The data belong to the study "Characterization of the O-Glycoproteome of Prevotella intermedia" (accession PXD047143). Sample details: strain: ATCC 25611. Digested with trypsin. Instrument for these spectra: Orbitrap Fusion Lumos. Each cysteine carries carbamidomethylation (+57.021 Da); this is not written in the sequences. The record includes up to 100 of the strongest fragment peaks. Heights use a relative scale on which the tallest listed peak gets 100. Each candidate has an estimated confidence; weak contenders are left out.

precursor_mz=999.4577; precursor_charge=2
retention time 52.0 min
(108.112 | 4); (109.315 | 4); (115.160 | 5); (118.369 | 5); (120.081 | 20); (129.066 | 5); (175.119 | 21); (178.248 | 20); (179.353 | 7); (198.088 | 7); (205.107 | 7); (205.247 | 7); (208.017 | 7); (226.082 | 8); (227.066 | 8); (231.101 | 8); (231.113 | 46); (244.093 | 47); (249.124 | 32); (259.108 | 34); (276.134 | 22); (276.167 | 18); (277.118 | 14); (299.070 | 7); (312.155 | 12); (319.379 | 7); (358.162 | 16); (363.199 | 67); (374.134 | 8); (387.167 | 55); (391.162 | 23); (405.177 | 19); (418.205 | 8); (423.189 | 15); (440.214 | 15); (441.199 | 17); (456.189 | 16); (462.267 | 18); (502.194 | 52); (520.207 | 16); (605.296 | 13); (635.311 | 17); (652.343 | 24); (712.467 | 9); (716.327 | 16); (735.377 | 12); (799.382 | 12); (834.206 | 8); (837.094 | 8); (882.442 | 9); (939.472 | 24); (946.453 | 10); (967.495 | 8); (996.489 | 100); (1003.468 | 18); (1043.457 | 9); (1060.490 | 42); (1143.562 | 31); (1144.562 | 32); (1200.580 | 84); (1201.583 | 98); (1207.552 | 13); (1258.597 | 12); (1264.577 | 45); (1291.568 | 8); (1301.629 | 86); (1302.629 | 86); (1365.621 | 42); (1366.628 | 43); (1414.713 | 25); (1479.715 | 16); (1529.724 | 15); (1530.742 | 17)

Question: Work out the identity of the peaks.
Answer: 120.08 is imm(F), 175.12 is y1, 249.12 is a2, 259.11 is b2-18, 276.17 is y2, 277.12 is b2, 363.20 is y3, 387.17 is b3-18, 391.16 is int. FQD, 405.18 is b3, 462.27 is y4, 502.19 is b4-18, 520.21 is b4, 635.31 is y5-17, 652.34 is y5, 716.33 is b6-18, 735.38 is y6-64, 799.38 is y6, 882.44 is y7-64, 939.47 is y8-64, 946.45 is y7, 996.49 is y9-64, 1003.47 is y8, 1043.46 is y9-17, 1060.49 is y9, 1143.56 is y10-64, 1144.56 is y10-64 M+1, 1200.58 is y11-64, 1201.58 is y11-64 M+1, 1207.55 is y10, 1264.58 is y11, 1301.63 is y12-64, 1302.63 is y12-64 M+1, 1365.62 is y12, 1366.63 is y12 M+1, 1414.71 is y13-64

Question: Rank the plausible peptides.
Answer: EFQDLTGFGGFM(ox)W(kyn)VSTR
Confidence: 0.90
Lower-ranked matches: none